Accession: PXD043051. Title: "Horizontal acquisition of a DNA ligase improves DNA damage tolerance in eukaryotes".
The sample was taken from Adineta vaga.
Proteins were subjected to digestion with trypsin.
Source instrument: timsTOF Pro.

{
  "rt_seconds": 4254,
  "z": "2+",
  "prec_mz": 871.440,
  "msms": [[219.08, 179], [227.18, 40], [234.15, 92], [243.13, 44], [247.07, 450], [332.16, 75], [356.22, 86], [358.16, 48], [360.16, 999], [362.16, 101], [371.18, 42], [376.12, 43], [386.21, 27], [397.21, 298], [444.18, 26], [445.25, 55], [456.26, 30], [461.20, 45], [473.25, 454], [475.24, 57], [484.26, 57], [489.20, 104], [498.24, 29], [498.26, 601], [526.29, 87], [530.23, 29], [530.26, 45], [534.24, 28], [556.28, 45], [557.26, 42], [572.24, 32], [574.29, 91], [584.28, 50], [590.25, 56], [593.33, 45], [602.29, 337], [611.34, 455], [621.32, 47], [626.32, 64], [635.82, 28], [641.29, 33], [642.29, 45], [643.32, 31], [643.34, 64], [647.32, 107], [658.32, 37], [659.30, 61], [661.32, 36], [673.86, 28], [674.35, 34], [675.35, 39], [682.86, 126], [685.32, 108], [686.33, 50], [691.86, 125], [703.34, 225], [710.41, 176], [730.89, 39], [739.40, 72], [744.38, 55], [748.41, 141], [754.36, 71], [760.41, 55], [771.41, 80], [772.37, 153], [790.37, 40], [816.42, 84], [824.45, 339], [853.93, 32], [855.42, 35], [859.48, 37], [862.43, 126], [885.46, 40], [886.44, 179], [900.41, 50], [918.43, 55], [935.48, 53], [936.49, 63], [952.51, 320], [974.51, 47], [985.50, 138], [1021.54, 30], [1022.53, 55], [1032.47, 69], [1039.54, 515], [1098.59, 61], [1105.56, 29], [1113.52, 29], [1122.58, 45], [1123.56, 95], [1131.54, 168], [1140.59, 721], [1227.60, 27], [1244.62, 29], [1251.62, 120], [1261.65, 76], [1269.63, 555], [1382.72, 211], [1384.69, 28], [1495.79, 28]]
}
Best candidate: DMLLETSQNVLTYSK
How sure: high, 99%
Chemical formula: C75H124N18O27S
Calculated mass: 1740.8604 Da
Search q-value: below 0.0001
Observed mass: 1740.865 Da
Fragment matches:
| m/z | ion |
|---|---|
| 234.15 | y2+ |
| 397.21 | y3+ |
| 498.26 | y4+ |
| 611.34 | y5+ |
| 710.41 | y6+ |
| 824.45 | y7+ |
| 952.51 | y8+ |
| 1039.54 | y9+ |
| 1140.59 | y10+ |
| 1269.63 | y11+ |
| 1382.72 | y12+ |
| 691.86 | y12++ |
| 1495.79 | y13+ |
| 748.41 | y13++ |
| 247.07 | b2+ |
| 360.16 | b3+ |
| 473.25 | b4+ |
| 602.29 | b5+ |
| 703.34 | b6+ |
| 790.37 | b7+ |
| 918.43 | b8+ |
| 1032.47 | b9+ |
| 1131.54 | b10+ |
| 1244.62 | b11+ |
| 593.33 | y5-H2O+ |
| 935.48 | y8-NH3+ |
| 1021.54 | y9-H2O+ |
| 1022.53 | y9-NH3+ |
| 1122.58 | y10-H2O+ |
| 1123.56 | y10-NH3+ |
| 1251.62 | y11-H2O+ |
| 626.32 | y11-H2O++ |
| 682.86 | y12-H2O++ |
| 739.40 | y13-H2O++ |
| 584.28 | b5-H2O+ |
| 685.32 | b6-H2O+ |
| 900.41 | b8-H2O+ |
| 1113.52 | b10-H2O+ |
| 1227.60 | b11-NH3+ |
| 219.08 | a2+ |
| 332.16 | a3+ |
| 445.25 | a4+ |
| 574.29 | a5+ |
| 862.43 | prec-H2O++ |
| 227.18 | internal LL |
| 243.13 | internal LE |
| 356.22 | internal LLE |